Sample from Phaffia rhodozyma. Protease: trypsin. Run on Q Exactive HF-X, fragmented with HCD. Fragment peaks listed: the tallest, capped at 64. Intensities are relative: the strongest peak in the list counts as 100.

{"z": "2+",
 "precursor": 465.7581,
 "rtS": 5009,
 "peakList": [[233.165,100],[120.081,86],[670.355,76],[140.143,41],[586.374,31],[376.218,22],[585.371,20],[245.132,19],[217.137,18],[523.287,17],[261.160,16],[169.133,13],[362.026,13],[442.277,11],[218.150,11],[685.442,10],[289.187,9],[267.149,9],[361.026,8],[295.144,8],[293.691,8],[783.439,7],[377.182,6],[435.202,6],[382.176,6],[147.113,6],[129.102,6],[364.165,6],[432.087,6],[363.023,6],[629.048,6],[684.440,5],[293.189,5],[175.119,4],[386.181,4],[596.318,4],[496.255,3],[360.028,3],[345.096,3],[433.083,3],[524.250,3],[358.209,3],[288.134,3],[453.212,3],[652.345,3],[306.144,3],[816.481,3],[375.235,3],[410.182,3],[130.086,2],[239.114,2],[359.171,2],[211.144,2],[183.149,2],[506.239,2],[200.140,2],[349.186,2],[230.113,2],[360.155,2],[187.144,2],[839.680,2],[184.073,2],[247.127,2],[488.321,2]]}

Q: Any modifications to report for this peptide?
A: Modifications to report: none.

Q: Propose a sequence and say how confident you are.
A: FIFFSAAK (0.99)

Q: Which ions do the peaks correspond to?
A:
a2 233.17
F immonium 120.08
y6 670.36
y4 376.22
y5 523.29
b2 261.16
y2 218.15
y3 289.19
int. FF-CO 267.15
int. FF 295.14
y7 783.44
int. FSAA 377.18
int. FFS 382.18
y1 147.11
y1-H2O 129.10
int. FFS-H2O 364.17
y4-H2O 358.21
int. FSA-H2O 288.13
int. FFSA 453.21
y6-H2O 652.35
int. FSA 306.14
y1-NH3 130.09
y2-H2O 200.14
int. SAA 230.11

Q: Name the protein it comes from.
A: phenylalanine--tRNA ligase (A0A0F7SWM0), residues 181 to 188.

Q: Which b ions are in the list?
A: b2.